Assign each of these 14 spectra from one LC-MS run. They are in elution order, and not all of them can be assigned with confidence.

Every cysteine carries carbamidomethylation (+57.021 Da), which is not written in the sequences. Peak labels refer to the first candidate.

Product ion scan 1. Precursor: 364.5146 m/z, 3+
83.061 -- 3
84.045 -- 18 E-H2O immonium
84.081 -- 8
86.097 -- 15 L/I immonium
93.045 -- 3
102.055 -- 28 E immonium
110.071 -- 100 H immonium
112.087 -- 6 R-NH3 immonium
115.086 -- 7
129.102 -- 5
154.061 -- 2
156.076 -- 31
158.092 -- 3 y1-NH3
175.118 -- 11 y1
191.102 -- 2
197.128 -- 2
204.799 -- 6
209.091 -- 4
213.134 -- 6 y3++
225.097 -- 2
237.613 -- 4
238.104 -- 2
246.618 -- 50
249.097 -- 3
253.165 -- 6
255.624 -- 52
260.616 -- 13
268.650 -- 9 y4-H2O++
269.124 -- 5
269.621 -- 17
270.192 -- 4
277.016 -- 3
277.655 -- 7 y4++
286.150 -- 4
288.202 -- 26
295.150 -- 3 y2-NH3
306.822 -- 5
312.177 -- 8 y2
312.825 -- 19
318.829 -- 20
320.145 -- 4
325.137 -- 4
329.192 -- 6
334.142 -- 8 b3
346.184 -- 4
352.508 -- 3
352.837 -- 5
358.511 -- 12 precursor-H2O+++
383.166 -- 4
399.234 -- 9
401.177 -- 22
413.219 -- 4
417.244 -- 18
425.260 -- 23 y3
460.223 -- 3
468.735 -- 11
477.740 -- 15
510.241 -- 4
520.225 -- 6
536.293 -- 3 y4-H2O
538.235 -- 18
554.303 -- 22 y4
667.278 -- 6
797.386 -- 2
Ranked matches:
1) FADFGELHR [more likely than not]
Observed mass: 1090.522 Da

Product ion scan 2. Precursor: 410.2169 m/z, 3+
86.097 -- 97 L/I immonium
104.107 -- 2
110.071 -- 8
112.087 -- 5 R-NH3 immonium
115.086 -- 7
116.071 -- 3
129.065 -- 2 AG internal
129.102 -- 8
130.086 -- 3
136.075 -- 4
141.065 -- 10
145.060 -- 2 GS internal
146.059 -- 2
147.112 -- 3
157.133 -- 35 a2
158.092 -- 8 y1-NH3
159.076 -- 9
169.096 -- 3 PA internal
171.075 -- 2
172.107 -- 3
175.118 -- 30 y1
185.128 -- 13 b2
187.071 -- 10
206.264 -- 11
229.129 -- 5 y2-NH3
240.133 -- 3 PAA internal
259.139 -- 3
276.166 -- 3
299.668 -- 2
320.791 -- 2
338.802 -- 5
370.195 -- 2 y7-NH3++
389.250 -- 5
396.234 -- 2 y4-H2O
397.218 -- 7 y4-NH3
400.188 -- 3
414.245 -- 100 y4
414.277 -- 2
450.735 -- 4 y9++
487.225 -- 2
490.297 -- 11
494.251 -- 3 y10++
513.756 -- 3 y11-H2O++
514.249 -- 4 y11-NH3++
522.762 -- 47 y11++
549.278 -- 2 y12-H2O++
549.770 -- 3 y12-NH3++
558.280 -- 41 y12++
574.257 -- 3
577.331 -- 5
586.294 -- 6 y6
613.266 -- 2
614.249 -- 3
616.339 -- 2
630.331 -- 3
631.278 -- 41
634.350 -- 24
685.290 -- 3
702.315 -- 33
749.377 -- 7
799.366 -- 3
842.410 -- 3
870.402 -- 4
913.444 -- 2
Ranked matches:
1) LAGSSGR[Methyl]GDPAAR [highly likely]
Elemental formula: C49H85N19O18; Theoretical neutral mass: 1227.6320 Da; Precursor error: -2.5 ppm; Bonds covered: 7 of 12; Protein's organism: Mus musculus; Observed mass: 1227.629 Da

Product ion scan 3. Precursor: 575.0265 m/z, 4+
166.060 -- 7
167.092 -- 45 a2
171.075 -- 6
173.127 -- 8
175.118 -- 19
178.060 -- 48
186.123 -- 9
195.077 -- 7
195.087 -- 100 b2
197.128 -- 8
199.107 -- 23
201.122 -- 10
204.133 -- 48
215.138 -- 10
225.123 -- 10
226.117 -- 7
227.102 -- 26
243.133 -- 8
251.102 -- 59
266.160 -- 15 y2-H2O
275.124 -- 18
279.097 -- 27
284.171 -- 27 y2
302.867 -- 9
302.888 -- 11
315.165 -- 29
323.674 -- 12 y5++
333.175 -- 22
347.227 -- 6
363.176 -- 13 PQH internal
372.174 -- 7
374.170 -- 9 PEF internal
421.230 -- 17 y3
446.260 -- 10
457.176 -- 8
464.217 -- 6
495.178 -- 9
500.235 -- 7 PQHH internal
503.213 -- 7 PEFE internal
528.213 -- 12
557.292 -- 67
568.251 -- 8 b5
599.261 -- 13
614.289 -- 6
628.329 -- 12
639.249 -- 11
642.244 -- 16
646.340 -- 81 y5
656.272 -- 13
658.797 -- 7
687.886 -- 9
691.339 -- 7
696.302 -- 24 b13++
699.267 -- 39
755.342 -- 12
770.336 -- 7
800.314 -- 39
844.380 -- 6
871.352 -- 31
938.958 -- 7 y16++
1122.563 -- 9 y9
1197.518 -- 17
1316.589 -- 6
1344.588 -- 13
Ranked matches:
1) GHPEFEAGNVHTDFIPQHHK [highly likely]
Elemental formula: C103H145N31O30; Theoretical neutral mass: 2296.0774 Da; Precursor error: -0.2 ppm; Bonds covered: 8 of 19; Protein's organism: Mus musculus; Observed mass: 2296.077 Da

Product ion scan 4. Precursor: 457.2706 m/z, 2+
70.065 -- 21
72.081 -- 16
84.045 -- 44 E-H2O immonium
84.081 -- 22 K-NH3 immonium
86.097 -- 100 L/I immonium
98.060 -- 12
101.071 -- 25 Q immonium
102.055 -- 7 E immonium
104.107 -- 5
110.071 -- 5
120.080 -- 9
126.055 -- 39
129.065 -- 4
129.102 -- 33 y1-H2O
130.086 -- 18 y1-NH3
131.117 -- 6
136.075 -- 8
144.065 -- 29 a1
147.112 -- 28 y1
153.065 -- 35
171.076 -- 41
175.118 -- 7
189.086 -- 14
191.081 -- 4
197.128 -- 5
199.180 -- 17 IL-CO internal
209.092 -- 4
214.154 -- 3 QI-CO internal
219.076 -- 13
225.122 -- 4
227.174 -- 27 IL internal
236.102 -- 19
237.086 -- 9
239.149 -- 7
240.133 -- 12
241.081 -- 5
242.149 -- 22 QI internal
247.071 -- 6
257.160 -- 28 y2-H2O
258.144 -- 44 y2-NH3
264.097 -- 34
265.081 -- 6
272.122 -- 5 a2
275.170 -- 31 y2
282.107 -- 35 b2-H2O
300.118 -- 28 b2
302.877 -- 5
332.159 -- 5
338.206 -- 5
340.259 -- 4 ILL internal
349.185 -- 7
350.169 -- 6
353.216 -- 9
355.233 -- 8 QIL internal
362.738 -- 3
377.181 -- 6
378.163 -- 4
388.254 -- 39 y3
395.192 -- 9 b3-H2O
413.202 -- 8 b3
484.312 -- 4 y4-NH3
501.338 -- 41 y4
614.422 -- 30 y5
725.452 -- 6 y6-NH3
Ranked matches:
1) [Acetyl]-EQILLQK [highly likely]
Elemental formula: C41H72N10O13; Theoretical neutral mass: 912.5280 Da; Precursor error: -1.5 ppm; Bonds covered: 5 of 6; Protein's organism: Mus musculus; Observed mass: 912.527 Da

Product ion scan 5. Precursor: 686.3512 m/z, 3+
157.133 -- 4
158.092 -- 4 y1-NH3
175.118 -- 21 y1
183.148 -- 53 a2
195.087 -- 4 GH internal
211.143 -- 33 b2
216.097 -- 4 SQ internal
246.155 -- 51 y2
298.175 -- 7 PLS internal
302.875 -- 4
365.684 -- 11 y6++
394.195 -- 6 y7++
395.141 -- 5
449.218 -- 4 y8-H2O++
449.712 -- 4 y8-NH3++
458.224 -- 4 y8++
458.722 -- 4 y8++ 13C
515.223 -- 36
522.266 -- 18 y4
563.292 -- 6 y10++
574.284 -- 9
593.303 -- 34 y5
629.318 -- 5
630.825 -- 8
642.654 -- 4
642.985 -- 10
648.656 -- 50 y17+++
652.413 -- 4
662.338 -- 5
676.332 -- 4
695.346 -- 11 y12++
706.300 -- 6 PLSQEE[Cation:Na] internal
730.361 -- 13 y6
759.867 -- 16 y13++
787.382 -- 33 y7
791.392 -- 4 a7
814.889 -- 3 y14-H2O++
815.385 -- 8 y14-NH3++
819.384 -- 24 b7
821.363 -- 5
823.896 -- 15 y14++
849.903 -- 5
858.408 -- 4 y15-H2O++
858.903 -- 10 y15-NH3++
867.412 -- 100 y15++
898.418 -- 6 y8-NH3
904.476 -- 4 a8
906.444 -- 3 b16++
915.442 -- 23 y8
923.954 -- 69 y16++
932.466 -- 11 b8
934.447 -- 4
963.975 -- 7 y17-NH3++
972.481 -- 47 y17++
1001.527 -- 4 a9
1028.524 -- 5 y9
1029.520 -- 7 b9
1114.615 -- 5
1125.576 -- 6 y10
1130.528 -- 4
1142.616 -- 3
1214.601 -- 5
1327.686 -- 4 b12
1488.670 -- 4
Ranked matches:
1) IPLSQEEIPLQGHAFEAR and a sodium ion in place of a proton (+21.982 Da), position not fixed by the fragments [highly likely]
Protein's organism: Mus musculus; Observed mass: 2056.032 Da

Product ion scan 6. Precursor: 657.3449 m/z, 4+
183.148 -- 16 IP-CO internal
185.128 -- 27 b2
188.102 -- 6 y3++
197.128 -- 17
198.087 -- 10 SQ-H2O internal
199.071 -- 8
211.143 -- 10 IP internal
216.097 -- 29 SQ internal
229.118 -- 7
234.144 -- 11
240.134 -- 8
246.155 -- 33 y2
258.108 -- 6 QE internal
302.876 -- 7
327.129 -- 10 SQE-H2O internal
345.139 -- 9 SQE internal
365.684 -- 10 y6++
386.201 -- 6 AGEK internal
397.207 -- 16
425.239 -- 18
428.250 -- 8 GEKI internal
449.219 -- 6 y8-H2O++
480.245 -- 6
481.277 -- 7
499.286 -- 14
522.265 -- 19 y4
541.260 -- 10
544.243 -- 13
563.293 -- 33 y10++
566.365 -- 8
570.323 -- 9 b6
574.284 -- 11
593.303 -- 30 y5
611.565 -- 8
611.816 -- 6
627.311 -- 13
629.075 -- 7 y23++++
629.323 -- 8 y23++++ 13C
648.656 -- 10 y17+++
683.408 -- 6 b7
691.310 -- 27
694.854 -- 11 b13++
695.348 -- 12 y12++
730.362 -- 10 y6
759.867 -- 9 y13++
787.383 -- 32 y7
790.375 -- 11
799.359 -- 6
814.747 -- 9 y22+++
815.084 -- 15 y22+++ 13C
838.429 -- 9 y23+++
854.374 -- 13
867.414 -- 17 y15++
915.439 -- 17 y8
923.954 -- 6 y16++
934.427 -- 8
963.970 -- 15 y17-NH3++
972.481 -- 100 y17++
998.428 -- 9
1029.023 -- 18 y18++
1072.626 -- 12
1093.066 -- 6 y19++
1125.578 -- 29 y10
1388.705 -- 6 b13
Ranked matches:
1) IAAGEKIPLSQEEIPLQGHAFEAR with a sodium ion in place of a proton (+21.982 Da) (unlocalised) [highly likely]
Protein's organism: Mus musculus; Observed mass: 2625.350 Da

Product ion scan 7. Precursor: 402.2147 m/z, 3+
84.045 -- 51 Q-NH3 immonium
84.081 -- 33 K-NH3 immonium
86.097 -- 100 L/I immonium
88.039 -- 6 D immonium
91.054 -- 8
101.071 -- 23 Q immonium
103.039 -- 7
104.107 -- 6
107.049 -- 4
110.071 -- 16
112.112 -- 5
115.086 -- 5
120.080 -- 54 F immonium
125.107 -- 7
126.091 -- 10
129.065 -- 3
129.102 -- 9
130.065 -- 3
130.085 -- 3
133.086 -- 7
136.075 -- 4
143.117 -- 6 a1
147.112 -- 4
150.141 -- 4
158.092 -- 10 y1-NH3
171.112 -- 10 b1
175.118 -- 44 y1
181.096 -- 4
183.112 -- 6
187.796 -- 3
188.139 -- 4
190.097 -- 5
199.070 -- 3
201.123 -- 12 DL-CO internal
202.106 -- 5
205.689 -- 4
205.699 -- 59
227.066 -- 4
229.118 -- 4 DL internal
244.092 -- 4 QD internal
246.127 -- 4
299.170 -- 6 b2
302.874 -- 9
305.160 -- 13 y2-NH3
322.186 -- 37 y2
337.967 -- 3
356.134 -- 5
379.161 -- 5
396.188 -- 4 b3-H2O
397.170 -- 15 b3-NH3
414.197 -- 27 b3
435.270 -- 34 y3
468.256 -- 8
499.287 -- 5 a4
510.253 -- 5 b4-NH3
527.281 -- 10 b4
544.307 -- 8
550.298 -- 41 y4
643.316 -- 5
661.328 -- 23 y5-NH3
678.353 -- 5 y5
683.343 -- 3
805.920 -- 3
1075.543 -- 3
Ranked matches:
1) [Acetyl]-KQDLQDLFR [highly likely]
Elemental formula: C53H85N15O17; Theoretical neutral mass: 1203.6248 Da; Precursor error: -2.1 ppm; Bonds covered: 8 of 8; Protein's organism: Mus musculus; Observed mass: 1203.622 Da

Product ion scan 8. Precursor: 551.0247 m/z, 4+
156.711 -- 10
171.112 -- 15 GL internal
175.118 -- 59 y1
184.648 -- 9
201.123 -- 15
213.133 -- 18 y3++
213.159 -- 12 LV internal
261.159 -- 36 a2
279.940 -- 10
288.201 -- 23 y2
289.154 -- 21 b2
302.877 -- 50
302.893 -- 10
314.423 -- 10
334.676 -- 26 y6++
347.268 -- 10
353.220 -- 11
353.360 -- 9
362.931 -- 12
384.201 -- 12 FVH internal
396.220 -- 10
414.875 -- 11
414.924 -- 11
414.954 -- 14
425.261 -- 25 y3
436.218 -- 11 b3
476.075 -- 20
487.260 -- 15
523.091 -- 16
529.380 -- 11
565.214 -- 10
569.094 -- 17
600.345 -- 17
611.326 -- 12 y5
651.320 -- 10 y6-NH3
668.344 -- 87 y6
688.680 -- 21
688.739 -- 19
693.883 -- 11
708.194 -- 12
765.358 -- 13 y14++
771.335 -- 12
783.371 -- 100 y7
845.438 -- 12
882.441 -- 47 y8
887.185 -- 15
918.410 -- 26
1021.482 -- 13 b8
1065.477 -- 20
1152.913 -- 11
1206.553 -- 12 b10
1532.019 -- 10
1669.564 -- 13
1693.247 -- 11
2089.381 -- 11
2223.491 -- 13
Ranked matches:
1) [Acetyl]-VFFVHEGYQGLVDGGEHIR [highly likely]
Elemental formula: C101H145N27O29; Theoretical neutral mass: 2200.0702 Da; Precursor error: -0.2 ppm; Bonds covered: 12 of 18; Protein's organism: Mus musculus; Observed mass: 2200.070 Da

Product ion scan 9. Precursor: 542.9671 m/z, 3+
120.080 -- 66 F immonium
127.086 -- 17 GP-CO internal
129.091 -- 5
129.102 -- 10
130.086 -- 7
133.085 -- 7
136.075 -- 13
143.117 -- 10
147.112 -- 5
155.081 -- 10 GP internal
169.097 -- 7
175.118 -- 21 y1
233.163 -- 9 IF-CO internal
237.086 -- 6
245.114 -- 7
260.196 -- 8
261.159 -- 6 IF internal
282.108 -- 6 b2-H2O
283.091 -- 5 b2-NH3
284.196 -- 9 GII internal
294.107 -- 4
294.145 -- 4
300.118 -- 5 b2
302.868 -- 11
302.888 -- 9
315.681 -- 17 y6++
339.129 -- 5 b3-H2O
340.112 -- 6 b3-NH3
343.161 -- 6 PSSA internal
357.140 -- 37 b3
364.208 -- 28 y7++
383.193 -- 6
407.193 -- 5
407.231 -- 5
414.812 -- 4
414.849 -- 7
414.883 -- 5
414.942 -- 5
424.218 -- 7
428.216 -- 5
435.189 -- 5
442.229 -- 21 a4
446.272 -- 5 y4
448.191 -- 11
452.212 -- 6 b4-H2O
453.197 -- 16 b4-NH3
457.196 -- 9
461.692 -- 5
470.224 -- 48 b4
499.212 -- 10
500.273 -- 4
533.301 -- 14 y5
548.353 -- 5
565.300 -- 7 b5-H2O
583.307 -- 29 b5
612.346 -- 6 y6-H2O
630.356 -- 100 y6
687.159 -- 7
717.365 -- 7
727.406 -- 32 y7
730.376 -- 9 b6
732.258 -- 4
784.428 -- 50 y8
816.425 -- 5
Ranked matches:
1) [Acetyl]-QEGIIFIGPPSSAIR [highly likely]
Elemental formula: C74H119N19O22; Theoretical neutral mass: 1625.8777 Da; Precursor error: +1.1 ppm; Bonds covered: 11 of 14; Protein's organism: Mus musculus; Observed mass: 1625.879 Da

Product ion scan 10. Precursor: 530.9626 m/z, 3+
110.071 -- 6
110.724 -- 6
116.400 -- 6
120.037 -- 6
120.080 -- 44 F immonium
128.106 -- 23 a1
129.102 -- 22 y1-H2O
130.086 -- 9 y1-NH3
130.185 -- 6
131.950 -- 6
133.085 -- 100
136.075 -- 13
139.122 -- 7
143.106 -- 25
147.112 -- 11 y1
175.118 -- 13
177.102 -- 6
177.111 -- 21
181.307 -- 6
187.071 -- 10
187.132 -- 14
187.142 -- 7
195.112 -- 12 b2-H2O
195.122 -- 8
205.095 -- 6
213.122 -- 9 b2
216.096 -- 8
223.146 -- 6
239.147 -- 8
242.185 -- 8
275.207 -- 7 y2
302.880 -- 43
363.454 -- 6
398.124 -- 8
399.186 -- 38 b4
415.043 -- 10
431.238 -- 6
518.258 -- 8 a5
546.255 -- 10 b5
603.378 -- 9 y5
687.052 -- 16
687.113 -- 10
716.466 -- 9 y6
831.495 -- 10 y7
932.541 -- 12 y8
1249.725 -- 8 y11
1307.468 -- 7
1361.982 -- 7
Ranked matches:
1) [Acetyl]-IGEGFLTDLSQLKK [highly likely]
Elemental formula: C72H119N17O23; Theoretical neutral mass: 1589.8665 Da; Precursor error: -0.3 ppm; Bonds covered: 10 of 13; Protein's organism: Mus musculus; Observed mass: 1589.866 Da

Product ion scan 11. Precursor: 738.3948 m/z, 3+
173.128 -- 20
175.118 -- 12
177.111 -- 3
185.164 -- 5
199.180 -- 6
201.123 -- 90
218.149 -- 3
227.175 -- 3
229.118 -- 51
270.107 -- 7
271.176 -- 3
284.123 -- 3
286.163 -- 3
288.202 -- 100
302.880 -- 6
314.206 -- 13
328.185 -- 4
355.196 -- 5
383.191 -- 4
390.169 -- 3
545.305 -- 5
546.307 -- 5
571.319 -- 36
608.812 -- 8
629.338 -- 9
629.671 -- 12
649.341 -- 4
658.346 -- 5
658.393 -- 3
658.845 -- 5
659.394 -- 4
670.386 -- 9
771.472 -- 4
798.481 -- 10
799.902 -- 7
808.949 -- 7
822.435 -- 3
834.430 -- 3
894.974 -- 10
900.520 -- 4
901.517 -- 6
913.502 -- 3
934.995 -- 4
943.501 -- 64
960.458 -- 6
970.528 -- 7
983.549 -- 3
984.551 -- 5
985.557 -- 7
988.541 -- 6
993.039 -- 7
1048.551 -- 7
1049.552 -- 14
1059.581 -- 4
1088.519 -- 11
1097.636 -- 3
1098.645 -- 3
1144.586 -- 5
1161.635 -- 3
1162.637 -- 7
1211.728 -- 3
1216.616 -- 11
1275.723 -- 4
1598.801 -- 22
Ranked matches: unknown
Observed mass: 2212.163 Da

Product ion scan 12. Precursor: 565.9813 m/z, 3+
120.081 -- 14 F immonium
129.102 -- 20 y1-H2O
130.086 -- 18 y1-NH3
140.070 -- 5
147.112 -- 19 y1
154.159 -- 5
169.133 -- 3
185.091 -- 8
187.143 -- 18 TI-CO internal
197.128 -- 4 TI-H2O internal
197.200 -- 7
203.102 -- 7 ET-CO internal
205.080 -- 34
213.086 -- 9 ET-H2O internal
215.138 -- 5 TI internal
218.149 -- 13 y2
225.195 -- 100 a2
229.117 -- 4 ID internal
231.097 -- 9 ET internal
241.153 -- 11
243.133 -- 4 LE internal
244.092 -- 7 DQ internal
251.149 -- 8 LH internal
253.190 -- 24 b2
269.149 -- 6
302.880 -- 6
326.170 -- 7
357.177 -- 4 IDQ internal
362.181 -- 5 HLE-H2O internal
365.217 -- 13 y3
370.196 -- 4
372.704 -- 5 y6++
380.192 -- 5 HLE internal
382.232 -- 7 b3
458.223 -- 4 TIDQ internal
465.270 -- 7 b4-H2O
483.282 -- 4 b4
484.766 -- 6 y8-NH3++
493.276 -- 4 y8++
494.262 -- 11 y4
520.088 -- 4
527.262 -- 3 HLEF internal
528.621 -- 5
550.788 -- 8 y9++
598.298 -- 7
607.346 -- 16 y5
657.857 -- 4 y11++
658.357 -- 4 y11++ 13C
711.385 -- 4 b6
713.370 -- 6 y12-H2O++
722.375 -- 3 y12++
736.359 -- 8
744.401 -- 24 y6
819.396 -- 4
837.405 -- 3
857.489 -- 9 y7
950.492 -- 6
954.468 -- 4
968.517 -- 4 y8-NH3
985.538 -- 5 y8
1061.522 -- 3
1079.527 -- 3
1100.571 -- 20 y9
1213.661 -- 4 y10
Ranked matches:
1) [Delta:H(2)C(2)]-LLETIDQLHLEFAK [highly likely]
Theoretical neutral mass: 1694.9243 Da; Precursor error: -1.3 ppm; Bonds covered: 12 of 13; Protein's organism: Mus musculus; Observed mass: 1694.922 Da

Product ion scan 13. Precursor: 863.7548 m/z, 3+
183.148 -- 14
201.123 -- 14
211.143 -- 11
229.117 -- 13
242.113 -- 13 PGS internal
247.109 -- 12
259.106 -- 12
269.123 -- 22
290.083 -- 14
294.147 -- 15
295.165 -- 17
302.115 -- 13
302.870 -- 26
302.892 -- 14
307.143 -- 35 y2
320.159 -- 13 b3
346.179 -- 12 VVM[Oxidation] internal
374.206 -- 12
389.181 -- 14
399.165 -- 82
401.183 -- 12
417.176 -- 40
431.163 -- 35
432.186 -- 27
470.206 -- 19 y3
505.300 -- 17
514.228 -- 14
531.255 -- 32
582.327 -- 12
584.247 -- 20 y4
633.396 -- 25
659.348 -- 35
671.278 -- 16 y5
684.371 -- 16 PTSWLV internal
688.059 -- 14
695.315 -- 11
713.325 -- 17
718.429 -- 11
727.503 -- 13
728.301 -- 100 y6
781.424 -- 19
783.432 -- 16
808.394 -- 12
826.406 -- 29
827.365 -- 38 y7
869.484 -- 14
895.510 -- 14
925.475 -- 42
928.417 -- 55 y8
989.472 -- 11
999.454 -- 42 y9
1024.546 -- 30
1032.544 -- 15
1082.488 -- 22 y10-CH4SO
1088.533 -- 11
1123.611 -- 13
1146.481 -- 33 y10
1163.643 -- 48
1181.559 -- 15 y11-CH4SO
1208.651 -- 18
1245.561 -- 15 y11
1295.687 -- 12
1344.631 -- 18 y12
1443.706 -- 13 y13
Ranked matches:
1) GVYPGSPTSWLVVVM[Oxidation]ATVGSNYCK as its M+1 isotope [almost certain]
Elemental formula: C116H178N28O35S2; Theoretical neutral mass: 2587.2451 Da; Bonds covered: 13 of 23; Protein's organism: Mus musculus; Observed mass: 2588.243 Da (M+1 peak)

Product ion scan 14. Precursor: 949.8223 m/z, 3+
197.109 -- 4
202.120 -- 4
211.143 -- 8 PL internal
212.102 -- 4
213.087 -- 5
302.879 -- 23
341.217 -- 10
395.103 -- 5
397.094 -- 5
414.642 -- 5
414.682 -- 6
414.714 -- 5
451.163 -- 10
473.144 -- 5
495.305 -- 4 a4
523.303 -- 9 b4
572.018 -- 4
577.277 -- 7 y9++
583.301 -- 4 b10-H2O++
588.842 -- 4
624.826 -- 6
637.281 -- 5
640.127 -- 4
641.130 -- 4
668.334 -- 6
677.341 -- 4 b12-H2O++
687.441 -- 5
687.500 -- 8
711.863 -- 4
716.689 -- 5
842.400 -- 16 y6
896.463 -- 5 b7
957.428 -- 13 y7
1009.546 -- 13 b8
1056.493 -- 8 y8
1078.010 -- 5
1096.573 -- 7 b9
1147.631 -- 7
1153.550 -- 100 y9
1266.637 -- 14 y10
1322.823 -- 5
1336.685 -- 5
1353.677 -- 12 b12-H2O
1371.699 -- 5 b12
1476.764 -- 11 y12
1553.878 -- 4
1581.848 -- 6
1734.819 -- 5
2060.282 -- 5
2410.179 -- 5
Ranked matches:
1) [Delta:H(2)C(2)]-VIFHPEFLSSTSPLLPVDYEEFVR [less likely]
Observed mass: 2846.445 Da

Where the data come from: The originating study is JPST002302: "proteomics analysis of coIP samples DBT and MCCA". Material from Mus musculus was analysed. The protein sample was treated with trypsin for digestion. Measured on Q Exactive (HCD).